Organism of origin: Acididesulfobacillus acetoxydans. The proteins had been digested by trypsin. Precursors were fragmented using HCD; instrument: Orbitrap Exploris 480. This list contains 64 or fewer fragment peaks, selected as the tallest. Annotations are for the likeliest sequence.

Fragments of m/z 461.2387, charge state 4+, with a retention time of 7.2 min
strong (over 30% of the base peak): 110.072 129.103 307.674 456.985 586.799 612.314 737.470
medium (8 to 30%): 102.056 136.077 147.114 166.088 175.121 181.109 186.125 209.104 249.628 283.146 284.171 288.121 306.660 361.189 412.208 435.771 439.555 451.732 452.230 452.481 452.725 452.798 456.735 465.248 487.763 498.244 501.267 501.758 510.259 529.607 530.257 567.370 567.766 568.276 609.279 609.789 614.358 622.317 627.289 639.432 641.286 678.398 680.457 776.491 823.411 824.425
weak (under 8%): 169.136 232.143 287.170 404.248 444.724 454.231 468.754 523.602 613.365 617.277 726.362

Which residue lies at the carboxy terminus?
Arginine, R.

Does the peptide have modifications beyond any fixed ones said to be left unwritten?
None to report.

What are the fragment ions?
110.072 is imm H, 612.314 is y11(2+), 456.985 is prec-NH3(4+), 412.208 is y7(2+), 456.735 is prec-H2O(4+), 627.289 is y5, 823.411 is y7, 498.244 is y4, 609.279 is y5-H2O, 510.259 is y14(3+), 501.758 is b10-NH3(2+), 361.189 is y3, 249.628 is y4(2+), 501.267 is b10-H2O(2+), 175.121 is y1, 465.248 is b5-NH3, 102.056 is imm E, 288.121 is int. TDA, 454.231 is y12(3+), 232.143 is y2, 444.724 is b9-H2O(2+), 726.362 is y6, 468.754 is y8(2+)

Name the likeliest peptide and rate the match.
QKGPAHTDALPVEHEGR
ID confidence: 99%

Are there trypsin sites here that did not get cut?
Missed after K2; count 1.

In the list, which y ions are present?
y1, y2, y3, y4, y5, y6, y7, y8, y11, y12 and y14.